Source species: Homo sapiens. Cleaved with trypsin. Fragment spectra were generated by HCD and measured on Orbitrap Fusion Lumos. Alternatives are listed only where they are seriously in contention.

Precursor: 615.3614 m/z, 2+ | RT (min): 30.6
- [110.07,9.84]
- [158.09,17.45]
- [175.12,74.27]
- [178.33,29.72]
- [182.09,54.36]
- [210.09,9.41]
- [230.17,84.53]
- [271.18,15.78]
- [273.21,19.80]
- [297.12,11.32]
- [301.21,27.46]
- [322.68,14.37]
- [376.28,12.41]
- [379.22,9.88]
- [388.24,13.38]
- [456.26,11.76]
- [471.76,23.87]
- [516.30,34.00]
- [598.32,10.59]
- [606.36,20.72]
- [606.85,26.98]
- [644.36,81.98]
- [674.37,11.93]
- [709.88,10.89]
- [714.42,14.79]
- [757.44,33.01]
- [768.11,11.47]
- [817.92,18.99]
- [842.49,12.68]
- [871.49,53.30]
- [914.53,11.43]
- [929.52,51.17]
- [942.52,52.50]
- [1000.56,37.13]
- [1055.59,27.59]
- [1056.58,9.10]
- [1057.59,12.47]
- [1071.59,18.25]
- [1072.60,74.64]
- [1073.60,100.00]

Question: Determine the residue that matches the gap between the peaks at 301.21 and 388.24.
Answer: The gap equals 87.03 and corresponds to serine (S), which has a residue mass of 87.03.

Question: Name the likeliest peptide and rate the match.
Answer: [TMT6plex]-ASQQINALR
Confidence: 0.99

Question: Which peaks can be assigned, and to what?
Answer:
ion	m/z
intact tag	230.17
b4	644.36
y1	175.12
b6	871.49
b7	942.52
y8	929.52
b3	516.30
b5	757.44
b8	1055.59
b1	301.21
precursor-NH3²⁺	606.85
precursor-H2O²⁺	606.36
a1	273.21
y1-NH3	158.09
y2-NH3	271.18
y6	714.42
b2	388.24
y7	842.49
y4-NH3	456.26
a7	914.53